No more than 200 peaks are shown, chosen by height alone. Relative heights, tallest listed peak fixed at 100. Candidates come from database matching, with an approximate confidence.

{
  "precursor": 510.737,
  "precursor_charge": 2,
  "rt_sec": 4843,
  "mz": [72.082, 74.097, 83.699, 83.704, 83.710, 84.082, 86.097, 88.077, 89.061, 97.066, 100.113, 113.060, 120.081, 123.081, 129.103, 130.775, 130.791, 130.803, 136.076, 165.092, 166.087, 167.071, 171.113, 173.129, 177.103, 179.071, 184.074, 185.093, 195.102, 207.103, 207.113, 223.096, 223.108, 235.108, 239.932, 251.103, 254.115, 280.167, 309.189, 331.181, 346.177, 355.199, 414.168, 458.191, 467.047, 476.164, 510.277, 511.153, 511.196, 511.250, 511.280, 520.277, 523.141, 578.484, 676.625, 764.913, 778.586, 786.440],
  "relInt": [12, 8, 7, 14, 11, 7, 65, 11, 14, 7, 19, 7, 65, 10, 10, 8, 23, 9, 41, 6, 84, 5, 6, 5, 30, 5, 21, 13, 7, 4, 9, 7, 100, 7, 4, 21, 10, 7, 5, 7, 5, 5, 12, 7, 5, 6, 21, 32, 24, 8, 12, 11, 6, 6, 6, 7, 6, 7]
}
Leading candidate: SYYSPSIGF
Confidence: 0.99
Modified residues: none | Calculated monoisotopic mass: 1019.4600 Da | Share of listed intensity explained: 47% | Protein: YTH domain-containing family protein 2 (YTHDF2, Q9Y5A9) | Residues: 58-66 | Neutral mass: 1019.459 Da
Matched peaks: 86.097 is immonium L/I, 120.081 is immonium F, 136.076 is immonium Y, 166.087 is y1, 171.113 is int IG, 185.093 is int SP, 223.108 is y2, 251.103 is b2, 355.199 is int PSIG, 414.168 is b3, 520.277 is y5

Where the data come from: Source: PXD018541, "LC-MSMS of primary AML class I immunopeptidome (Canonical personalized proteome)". Origin (species): Homo sapiens. The sample: material: leukemic blasts; clinical group: acute myeloid leukemia; extract: MHC class I peptides. Sample preparation did not include digestion with a protease. The instrument used was Q Exactive HF.